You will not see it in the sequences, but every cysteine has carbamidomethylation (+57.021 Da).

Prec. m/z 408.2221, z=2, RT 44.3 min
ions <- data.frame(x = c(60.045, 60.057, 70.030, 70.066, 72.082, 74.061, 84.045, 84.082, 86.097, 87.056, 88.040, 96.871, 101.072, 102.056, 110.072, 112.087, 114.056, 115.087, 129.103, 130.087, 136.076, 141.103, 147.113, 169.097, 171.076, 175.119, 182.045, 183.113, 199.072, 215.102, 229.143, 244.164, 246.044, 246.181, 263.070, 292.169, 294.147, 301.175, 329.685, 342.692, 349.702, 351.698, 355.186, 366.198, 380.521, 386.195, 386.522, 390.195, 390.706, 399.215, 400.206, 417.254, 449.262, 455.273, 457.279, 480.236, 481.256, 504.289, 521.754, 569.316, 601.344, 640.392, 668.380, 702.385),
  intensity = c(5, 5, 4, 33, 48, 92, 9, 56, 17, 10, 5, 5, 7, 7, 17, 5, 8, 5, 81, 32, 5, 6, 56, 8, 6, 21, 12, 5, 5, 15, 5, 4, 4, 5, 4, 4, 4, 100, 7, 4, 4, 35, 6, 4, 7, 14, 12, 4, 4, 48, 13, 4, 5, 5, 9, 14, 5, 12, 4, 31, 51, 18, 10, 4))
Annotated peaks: 175.119 = y1 +R | 417.254 = y3 +NK | 504.289 = y4 +S | 601.344 = y5 +P | 301.175 = y5^2 | 702.385 = y6 +T | 351.698 = y6^2 | 114.056 = b1 +(+42.01)-A | 215.102 = b2 +T | 292.169 = y5-18^2 | 342.692 = y6-18^2 | 294.147 = b3-18 | 399.215 = parent-18^2 | 60.045 = imm S | 70.066 = imm P | 74.061 = imm T | 84.082 = imm K-17 | 87.056 = imm N | 112.087 = imm R-17
ID: (+42.01)-ATPSNKR (high)
Modified residues: acetylation on the N-terminus; Molecular formula: C33H58N12O12; Monoisotopic mass: 814.4297 Da; Share of listed intensity explained: 48%; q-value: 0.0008; Source protein: ATP-dependent RNA helicase HAS1 (HAS1, Q03532); Residues: 2-8; Measured neutral mass: 814.430 Da; Order not fixed by the main ion series: N5-K6

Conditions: The sample material stems from Saccharomyces cerevisiae. Sample details: treatment: anti-FLAG pull-down (bait Xrn1-FLAG); extract: SDS-PAGE in-gel tryptic digest. The sample was digested using trypsin. These are HCD spectra acquired on Q Exactive.